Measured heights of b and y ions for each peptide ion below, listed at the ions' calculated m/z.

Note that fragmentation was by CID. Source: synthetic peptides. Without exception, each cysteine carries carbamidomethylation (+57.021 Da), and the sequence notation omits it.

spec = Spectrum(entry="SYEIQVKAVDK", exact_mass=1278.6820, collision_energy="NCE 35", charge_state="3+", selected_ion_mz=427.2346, peaks={251.10: (9.0, "b2"), 380.15: (2.0, "b3"), 394.24: (2.0, "y7^2+"), 450.78: (8.0, "y8^2+"), 515.30: (100.0, "y9^2+"), 567.30: (1.0, "b10^2+"), 596.83: (3.0, "y10^2+")})

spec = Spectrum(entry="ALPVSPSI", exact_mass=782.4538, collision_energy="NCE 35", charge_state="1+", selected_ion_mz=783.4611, peaks={316.19: (13.0, "y3"), 381.25: (2.0, "b4"), 403.22: (12.0, "y4"), 468.28: (27.0, "b5"), 565.33: (3.0, "b6"), 599.34: (100.0, "y6"), 652.37: (9.0, "b7")})

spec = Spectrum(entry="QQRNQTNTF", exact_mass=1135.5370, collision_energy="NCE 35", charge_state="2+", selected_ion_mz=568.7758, peaks={166.09: (10.0, "y1"), 257.12: (10.0, "b2"), 267.13: (75.0, "y2"), 381.18: (15.0, "y3"), 413.23: (15.0, "b3"), 435.71: (30.0, "b7^2+"), 482.22: (20.0, "y4"), 486.24: (100.0, "b8^2+"), 527.27: (10.0, "b4"), 610.28: (5.0, "y5"), 655.33: (30.0, "b5"), 724.33: (10.0, "y6"), 756.37: (35.0, "b6"), 870.42: (45.0, "b7"), 880.43: (30.0, "y7")})

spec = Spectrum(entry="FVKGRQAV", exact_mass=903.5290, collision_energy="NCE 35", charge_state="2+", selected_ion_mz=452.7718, peaks={247.14: (15.0, "b2"), 329.70: (100.0, "y6^2+"), 358.71: (6.0, "b6^2+"), 375.24: (7.0, "b3"), 379.24: (20.0, "y7^2+"), 394.23: (19.0, "b7^2+"), 432.26: (3.0, "b4"), 473.28: (2.0, "y4"), 530.30: (55.0, "y5"), 588.36: (2.0, "b5"), 658.40: (71.0, "y6"), 757.47: (1.0, "y7")})

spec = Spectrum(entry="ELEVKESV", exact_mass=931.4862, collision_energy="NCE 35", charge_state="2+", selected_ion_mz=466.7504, peaks={205.12: (23.3, "y2"), 243.13: (26.7, "b2"), 334.16: (36.7, "y3"), 345.69: (33.3, "y6^2+"), 364.69: (3.3, "b6^2+"), 372.18: (10.0, "b3"), 402.23: (26.7, "y7^2+"), 408.21: (6.7, "b7^2+"), 462.26: (30.0, "y4"), 561.32: (100.0, "y5"), 599.34: (26.7, "b5"), 690.37: (56.7, "y6"), 728.38: (3.3, "b6"), 803.45: (6.7, "y7"), 815.41: (6.7, "b7")})

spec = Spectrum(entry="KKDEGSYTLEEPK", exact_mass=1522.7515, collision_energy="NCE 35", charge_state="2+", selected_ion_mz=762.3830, peaks={244.17: (26.0, "y2"), 257.20: (6.0, "b2"), 358.69: (1.0, "y6^2+"), 372.22: (10.0, "b3"), 373.21: (8.0, "y3"), 455.22: (1.0, "b8^2+"), 483.74: (2.0, "y8^2+"), 501.27: (9.0, "b4"), 502.25: (13.0, "y4"), 512.25: (1.0, "y9^2+"), 558.29: (3.0, "b5"), 615.33: (8.0, "y5"), 634.29: (3.0, "y11^2+"), 640.80: (4.0, "b11^2+"), 645.32: (8.0, "b6"), 689.33: (19.0, "b12^2+"), 698.34: (100.0, "y12^2+"), 716.38: (16.0, "y6"), 808.38: (8.0, "b7"), 879.45: (9.0, "y7"), 909.43: (8.0, "b8"), 966.48: (9.0, "y8"), 1022.52: (9.0, "b9"), 1023.50: (49.0, "y9"), 1151.56: (30.0, "b10"), 1152.54: (55.0, "y10"), 1267.57: (57.0, "y11"), 1280.60: (77.0, "b11"), 1377.65: (2.0, "b12"), 1395.66: (9.0, "y12")})

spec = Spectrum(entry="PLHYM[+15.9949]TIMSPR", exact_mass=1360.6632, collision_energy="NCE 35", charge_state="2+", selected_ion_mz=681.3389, peaks={211.14: (2.0, "b2"), 272.17: (7.0, "y2"), 329.65: (2.0, "b5^2+"), 348.20: (12.0, "b3"), 359.20: (12.0, "y3"), 436.72: (4.0, "b7^2+"), 490.24: (9.0, "y4"), 502.24: (2.0, "b8^2+"), 507.74: (3.0, "y8^2+"), 511.27: (6.0, "b4"), 545.76: (4.0, "b9^2+"), 576.27: (100.0, "y9^2+"), 594.28: (10.0, "b10^2+"), 603.33: (9.0, "y5"), 632.81: (8.0, "y10^2+"), 658.30: (8.0, "b5"), 704.38: (11.0, "y6"), 759.35: (3.0, "b6"), 851.41: (17.0, "y7"), 872.43: (5.0, "b7"), 1003.47: (12.0, "b8"), 1014.47: (31.0, "y8"), 1090.51: (5.0, "b9"), 1151.53: (5.0, "y9"), 1187.56: (2.0, "b10"), 1264.62: (1.0, "y10")})

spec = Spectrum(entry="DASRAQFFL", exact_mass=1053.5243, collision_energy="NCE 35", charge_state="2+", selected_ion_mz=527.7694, peaks={279.17: (20.0, "y2"), 388.69: (5.0, "b7^2+"), 426.24: (16.0, "y3"), 430.20: (4.0, "b4"), 434.74: (1.0, "y7^2+"), 462.22: (100.0, "b8^2+"), 501.24: (4.0, "b5"), 554.30: (3.0, "y4"), 625.33: (2.0, "y5"), 629.30: (27.0, "b6"), 776.37: (36.0, "b7"), 781.44: (1.0, "y6"), 868.47: (4.0, "y7"), 923.44: (17.0, "b8")})